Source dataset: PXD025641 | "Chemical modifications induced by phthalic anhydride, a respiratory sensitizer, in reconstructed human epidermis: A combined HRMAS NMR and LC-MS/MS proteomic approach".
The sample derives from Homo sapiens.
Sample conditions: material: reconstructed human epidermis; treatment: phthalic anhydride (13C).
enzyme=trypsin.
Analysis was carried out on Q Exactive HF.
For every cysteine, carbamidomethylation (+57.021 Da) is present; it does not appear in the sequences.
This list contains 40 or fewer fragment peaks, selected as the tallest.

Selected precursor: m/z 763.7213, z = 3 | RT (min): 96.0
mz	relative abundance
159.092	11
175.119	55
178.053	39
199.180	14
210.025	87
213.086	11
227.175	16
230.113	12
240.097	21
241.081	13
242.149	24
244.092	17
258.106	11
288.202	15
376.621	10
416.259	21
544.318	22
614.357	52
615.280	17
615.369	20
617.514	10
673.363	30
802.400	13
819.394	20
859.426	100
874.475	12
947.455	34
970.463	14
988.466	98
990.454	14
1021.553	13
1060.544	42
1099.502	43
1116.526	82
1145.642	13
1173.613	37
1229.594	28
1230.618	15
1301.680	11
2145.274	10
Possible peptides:
- KFREEEQLLQEGEEQQLR [near certain, 99%]
Formula: C97H157N29O35
Cleavages seen: 12 of 17
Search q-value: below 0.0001
Protein match: Trichohyalin (TCHH, Q07283)
Protein's organism: Homo sapiens
Observed mass: 2288.142 Da
Peak labels:
175.119,y1
199.180,int. LL-CO
227.175,int. LL
230.113,int. EQ-CO
240.097,int. EQ-H2O
242.149,int. QL
258.106,int. EQ
288.202,y2
416.259,y3
544.318,y4
673.363,y5
802.400,y6
819.394,b6
859.426,y7
947.455,b7
970.463,y8-H2O
988.466,y8
1060.544,b8
1099.502,y9-NH3
1116.526,y9
1173.613,b9
1229.594,y10
1301.680,b10